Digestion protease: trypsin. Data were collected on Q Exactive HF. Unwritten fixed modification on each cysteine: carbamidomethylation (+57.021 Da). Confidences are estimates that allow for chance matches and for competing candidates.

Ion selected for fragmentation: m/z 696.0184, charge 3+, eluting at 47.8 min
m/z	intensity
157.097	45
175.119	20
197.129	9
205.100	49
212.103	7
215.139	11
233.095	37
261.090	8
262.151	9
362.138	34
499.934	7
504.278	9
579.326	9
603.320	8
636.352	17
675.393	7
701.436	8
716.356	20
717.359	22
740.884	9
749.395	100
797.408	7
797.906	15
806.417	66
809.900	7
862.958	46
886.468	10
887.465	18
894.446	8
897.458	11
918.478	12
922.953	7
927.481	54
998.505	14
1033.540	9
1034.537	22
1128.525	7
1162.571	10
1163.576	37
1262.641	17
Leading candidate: TMEINPENPIMDELRKR
Assignment confidence: secure
Modified residues: none; Mass error: -0.6 ppm; Measured neutral mass: 2085.033 Da
Peak annotations: 749.395 y12²⁺ | 806.417 y13²⁺ | 927.481 y15²⁺ | 205.100 a2 | 862.958 y14²⁺ | 233.095 b2 | 362.138 b3 | 175.119 y1 | 636.352 y10²⁺ | 797.906 y13-NH3²⁺ | 918.478 y15-H2O²⁺ | 579.326 y9²⁺ | 740.884 y12-NH3²⁺ | 701.436 y5 | 261.090 ME internal | 212.103 NP internal | 797.408 y13-H2O²⁺